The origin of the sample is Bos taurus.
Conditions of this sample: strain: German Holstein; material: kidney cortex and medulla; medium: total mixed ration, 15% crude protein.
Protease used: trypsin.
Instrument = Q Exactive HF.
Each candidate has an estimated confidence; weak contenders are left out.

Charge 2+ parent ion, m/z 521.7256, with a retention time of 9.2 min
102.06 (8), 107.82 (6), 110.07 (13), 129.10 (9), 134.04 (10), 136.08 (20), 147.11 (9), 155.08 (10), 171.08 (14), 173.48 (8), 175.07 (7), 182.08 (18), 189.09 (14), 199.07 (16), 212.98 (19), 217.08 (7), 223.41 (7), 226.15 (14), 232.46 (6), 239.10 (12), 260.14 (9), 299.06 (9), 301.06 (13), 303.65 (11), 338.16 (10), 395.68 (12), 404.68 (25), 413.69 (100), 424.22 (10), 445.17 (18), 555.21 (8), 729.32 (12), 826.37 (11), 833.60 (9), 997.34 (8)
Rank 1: ESPGVQHSSD
ID confidence: highly likely, 90%
Elemental formula: C41H63N13O19
Precursor error: +0.3 ppm
Backbone bonds with an ion: 4 of 9
Source protein: Transmembrane protein 52B (TMEM52B, A0AAF6DLI6)
Neutral mass: 1041.437 Da
Assigned peaks: 134.04 -> y1, 445.17 -> y4, 729.32 -> y7, 826.37 -> y8, 413.69 -> y8++, 217.08 -> b2, 404.68 -> y8-H2O++, 199.07 -> b2-H2O, 102.06 -> a1, 189.09 -> a2, 155.08 -> internal PG, 175.07 -> internal SS, 110.07 -> H immonium